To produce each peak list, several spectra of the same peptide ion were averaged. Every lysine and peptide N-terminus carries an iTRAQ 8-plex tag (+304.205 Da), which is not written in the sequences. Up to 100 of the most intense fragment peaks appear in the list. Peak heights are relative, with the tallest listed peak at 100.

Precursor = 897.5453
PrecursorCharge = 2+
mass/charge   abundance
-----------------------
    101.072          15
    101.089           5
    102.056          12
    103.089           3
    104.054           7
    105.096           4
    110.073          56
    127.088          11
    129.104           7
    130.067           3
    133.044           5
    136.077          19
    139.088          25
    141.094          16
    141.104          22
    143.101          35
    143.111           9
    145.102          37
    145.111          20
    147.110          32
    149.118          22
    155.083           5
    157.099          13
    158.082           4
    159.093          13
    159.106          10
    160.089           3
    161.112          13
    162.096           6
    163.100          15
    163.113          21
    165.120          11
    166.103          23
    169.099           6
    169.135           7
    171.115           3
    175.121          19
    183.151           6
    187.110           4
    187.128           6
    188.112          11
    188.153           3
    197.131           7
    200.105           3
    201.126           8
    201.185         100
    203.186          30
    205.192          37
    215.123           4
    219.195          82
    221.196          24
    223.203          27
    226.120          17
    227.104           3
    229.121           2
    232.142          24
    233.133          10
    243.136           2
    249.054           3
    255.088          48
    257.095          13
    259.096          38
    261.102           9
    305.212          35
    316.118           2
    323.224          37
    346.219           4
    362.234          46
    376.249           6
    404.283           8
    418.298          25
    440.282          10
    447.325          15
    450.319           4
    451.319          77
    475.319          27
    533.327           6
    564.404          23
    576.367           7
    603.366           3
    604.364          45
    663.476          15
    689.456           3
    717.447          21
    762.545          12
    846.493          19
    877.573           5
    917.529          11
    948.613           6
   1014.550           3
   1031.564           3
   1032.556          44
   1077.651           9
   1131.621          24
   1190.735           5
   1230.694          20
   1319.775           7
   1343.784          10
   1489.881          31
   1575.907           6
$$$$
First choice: GIEIEADVVLK [near certain, 99%]
PTMs: only the fixed ones | Formula: C67[13C]14H140N18[15N]2O24 | Bonds covered: 10 of 10 | Source protein: Uridylate kinase (pyrH, P0A7E9) | Protein positions: 153-163 | Residues the ladder does not order: none
Peak labels:
- y1, 451.319
- y2, 564.404
- y3, 663.476
- y4, 762.545
- y5, 877.573
- y6, 948.613
- y7, 1077.651
- y8, 1190.735
- y9, 1319.775
- b1, 362.234
- b2, 475.319
- b3, 604.364
- b4, 717.447
- b5, 846.493
- b6, 917.529
- b7, 1032.556
- b8, 1131.621
- b9, 1230.694
- b10, 1343.784
- b7-H2O, 1014.550
- a2, 447.325
- a3, 576.367
- a4, 689.456
- int(EAD), 316.118
- immonium E, 102.056
- whole tag, 305.212

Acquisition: Derived from Escherichia coli. The method of fragmentation was HCD.